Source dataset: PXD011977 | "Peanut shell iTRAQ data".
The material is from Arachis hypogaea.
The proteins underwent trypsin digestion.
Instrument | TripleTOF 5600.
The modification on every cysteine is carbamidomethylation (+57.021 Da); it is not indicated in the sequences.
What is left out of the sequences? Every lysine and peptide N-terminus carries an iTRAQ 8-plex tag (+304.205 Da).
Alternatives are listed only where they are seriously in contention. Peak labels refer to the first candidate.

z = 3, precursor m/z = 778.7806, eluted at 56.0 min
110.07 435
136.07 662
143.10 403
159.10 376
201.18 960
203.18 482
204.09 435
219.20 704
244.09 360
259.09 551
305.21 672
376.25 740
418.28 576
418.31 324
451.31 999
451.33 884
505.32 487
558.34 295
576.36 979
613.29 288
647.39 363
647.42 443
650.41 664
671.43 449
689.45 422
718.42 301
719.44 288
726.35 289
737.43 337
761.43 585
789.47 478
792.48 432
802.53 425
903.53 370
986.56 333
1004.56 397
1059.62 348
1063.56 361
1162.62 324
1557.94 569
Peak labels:
m/z 376.25: b1
m/z 451.31: y1
m/z 558.34: b3-H2O
m/z 576.36: b3
m/z 671.43: b4-H2O
m/z 689.45: b4
m/z 802.53: b5
m/z 1059.62: b7
m/z 1063.56: y6
m/z 1162.62: y7
Candidate: ALSILEQLVEPDDRK (high)
Chemical formula: C89[13C]14H176N26[15N]2O32
Monoisotopic mass: 2333.3416 Da
Precursor mass error: -9.3 ppm
Intensity explained: 27%
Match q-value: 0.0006